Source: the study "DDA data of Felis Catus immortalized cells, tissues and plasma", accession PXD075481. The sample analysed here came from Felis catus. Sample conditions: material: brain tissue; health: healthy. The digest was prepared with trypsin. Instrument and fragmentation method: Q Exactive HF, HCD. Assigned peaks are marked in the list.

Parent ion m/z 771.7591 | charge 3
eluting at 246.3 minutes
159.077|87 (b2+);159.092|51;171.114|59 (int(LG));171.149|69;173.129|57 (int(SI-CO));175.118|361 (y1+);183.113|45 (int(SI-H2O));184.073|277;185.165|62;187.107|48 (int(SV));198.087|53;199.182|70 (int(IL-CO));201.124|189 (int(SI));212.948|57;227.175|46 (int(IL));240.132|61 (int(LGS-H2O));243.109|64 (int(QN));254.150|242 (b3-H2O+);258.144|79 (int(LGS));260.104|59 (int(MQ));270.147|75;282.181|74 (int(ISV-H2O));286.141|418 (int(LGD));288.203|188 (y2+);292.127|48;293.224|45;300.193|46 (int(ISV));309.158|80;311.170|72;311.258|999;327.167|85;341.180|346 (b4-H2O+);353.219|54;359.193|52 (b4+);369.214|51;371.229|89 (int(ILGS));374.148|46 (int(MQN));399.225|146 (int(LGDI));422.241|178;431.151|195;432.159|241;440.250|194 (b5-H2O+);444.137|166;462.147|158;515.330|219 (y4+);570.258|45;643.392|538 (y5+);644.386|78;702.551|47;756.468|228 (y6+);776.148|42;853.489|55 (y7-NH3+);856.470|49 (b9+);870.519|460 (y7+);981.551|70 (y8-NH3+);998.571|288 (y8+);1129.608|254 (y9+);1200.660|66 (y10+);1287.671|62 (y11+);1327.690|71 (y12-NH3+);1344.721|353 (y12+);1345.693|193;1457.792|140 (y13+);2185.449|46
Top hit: ASISVLGDILGSAMQNIQNLLR
Assignment confidence: 99%
Lower-ranked matches: none
Chemical formula: C99H173N29O32S; Calculated mass: 2312.2522 Da; Error: +1.4 ppm; Cleavages seen: 14 of 21; Protein: Alpha-2-macroglobulin (A2M, A0ABI7YCN6); Residues: 936-957; Precursor neutral mass: 2312.255 Da